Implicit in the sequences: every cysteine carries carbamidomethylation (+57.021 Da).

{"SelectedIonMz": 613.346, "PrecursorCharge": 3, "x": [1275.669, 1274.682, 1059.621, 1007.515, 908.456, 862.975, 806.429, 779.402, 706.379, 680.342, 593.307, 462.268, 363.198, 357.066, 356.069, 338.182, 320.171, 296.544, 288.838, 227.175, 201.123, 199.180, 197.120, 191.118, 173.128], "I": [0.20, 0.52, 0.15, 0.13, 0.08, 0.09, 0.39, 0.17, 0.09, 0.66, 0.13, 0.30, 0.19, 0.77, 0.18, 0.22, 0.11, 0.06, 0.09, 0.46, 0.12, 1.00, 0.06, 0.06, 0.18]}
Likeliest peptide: LLVTHPK[Acetyl]VEVSMVTSR [85%]
Mods: acetylation on K7 | Formula: C81H140N22O24S | Calculated monoisotopic mass: 1837.0132 Da | Share of listed intensity explained: 78% | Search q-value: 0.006 | From protein: Putative [LysW]-L-2-aminoadipate/[LysW]-L-glutamate phosphate reductase (argC, A0A060HRX8) | Protein's organism: Nitrososphaera viennensis | Precursor neutral mass: 1837.016 Da | Order not shown by the fragments: V3-T4, P6-K7, T14-R16
Fragment matches:
a2: 199.180
y6: 680.342
y11: 1274.682
b2: 227.175
y14^2: 806.429
y4: 462.268
internal VTH: 338.182
y3: 363.198
internal VT-CO: 173.128
y7: 779.402
b9: 1059.621
y9: 1007.515
y5: 593.307
internal VT: 201.123
internal VTH-H2O: 320.171
y12^2: 706.379
y15^2: 862.975
y8: 908.456

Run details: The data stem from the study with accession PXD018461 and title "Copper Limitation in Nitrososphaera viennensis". organism=Nitrososphaera viennensis EN76. Experimental condition: strain: EN76; material: cells; treatment: copper limitation (TETA chelator); time: 13 days; extract: TRIzol protein extract. The enzyme used for digestion was trypsin. Measurements were performed with Q Exactive Plus as the instrument. Fragment m/z values are singly charged equivalents where a charge could be assigned, and as recorded otherwise.